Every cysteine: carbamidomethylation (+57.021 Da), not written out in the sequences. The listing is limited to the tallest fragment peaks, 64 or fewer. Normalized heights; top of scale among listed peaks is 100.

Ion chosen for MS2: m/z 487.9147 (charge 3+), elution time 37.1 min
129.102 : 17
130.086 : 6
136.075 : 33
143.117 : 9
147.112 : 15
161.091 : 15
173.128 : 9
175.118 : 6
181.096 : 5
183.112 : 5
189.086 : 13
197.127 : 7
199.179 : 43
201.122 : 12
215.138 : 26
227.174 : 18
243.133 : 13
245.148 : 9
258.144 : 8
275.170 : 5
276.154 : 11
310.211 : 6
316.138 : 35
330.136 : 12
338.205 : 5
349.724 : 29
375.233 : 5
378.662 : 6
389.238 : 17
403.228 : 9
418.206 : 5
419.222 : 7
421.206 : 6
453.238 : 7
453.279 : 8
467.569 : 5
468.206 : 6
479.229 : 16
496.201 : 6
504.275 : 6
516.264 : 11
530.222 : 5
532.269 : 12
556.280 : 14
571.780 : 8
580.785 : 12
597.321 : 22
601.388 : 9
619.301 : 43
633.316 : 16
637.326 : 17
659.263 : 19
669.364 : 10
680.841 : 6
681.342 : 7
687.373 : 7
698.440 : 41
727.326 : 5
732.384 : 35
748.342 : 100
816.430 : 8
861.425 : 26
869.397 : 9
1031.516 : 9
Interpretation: TSLENTFIHNTGK, secure
Modifications: none
Elemental formula: C63H100N18O22
Calculated mass: 1460.7260 Da
Mass error: -2.5 ppm
Backbone bonds with an ion: 9 of 12
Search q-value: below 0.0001
From protein: Receptor-type tyrosine-protein phosphatase zeta (PTPRZ1, P23471)
Position in protein: 88-100
What each peak is: 129.10: y1-H2O | 130.09: y1-NH3 | 147.11: y1 | 161.09: a2 | 189.09: b2 | 419.22: y4 | 516.26: y9²⁺ | 556.28: y5 | 571.78: y10-H2O²⁺ | 580.79: y10²⁺ | 637.33: y11²⁺ | 669.36: y6 | 680.84: y12²⁺ | 681.34: y12²⁺+i | 816.43: y7 | 1031.52: y9

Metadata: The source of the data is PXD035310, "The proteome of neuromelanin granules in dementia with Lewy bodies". The sample was taken from Homo sapiens. The protein sample was treated with trypsin for digestion. For these measurements the instrument was Orbitrap Fusion Lumos and fragmentation was done by HCD.